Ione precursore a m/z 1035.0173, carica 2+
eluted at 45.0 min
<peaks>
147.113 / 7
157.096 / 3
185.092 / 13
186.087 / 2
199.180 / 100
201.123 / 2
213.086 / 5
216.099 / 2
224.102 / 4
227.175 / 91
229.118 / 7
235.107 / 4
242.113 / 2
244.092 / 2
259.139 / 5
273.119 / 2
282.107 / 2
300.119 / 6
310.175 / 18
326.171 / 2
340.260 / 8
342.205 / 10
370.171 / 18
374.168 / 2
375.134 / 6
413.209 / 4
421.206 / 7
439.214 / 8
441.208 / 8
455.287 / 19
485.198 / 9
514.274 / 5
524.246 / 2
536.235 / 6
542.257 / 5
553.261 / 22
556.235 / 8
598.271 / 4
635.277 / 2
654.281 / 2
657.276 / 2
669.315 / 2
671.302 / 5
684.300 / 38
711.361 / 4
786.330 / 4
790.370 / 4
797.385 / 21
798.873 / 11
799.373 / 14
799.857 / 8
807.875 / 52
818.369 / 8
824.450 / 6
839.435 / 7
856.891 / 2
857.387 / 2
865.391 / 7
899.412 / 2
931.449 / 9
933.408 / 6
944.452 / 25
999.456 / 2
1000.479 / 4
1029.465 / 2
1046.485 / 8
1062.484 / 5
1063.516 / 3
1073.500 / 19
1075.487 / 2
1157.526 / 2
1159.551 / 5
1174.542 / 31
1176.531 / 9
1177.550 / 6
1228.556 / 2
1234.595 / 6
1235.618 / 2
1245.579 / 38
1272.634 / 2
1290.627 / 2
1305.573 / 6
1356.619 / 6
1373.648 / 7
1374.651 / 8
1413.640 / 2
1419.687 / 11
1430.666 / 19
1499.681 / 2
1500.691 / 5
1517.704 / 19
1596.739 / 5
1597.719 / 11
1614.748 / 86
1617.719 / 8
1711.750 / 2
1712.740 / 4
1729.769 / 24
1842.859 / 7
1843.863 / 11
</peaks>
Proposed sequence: LIIDPSGQATEFIMNEYK
Certainty: 99%
Other possibilities: none
Formula: C93H145N21O30S | Calculated mass: 2068.0187 Da | Mass error: +0.7 ppm | Explained intensity: 80% | Cleavages seen: 16 of 17 | Protein match: Cytoplasmic dynein 1 heavy chain 1 (DYNC1H1, Q14204) | Position in protein: 3588-3605 | Protein's organism: Homo sapiens | Observed mass: 2068.020 Da
Peak identities:
- y1, 147.11
- y2, 310.18
- y3, 439.21
- y4, 553.26
- y5, 684.30
- y6, 797.39
- y7, 944.45
- y8, 1073.50
- y9, 1174.54
- y10, 1245.58
- y11, 1373.65
- y12, 1430.67
- y13, 1517.70
- y14, 1614.75
- y14^2, 807.88
- y15, 1729.77
- y15^2, 865.39
- y16, 1842.86
- b2, 227.18
- b3, 340.26
- b4, 455.29
- b8, 824.45
- b12, 1272.63
- y3-H2O, 421.21
- y4-NH3, 536.24
- y9-NH3, 1157.53
- y10-NH3, 1228.56
- y11-NH3, 1356.62
- y12-NH3, 1413.64
- y13-H2O, 1499.68
- y14-H2O, 1596.74
- y14-NH3, 1597.72
- y14-H2O^2, 798.87
- y14-NH3^2, 799.37
- y15-H2O, 1711.75
- y15-NH3, 1712.74
- a2, 199.18
- internal PS-CO, 157.10
- internal PS, 185.09
- internal GQ, 186.09
- internal ID-CO, 201.12
- internal DP, 213.09
- internal NE-CO, 216.10
- internal PSG-H2O, 224.10
- internal ID, 229.12
- internal PSG, 242.11
- internal NE, 244.09
- internal SGQ, 273.12
- internal DPS-H2O, 282.11
- internal DPS, 300.12
- internal IDP, 326.17
- internal PSGQ, 370.17
- internal MNE, 375.13
- internal PSGQA, 441.21
- internal PSGQAT, 542.26
- y11+i, 1374.65
- y16+i, 1843.86

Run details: The sample under study is from Homo sapiens. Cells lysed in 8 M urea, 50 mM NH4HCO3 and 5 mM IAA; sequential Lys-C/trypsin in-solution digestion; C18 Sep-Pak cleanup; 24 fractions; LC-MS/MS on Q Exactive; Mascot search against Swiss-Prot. Experimental condition: run type: fraction series; strain: Hep3B; material: cells; health: hepatocellular carcinoma; method: Q Exactive, data-dependent LC-MS/MS; fraction: fraction 10. Fragmented using HCD.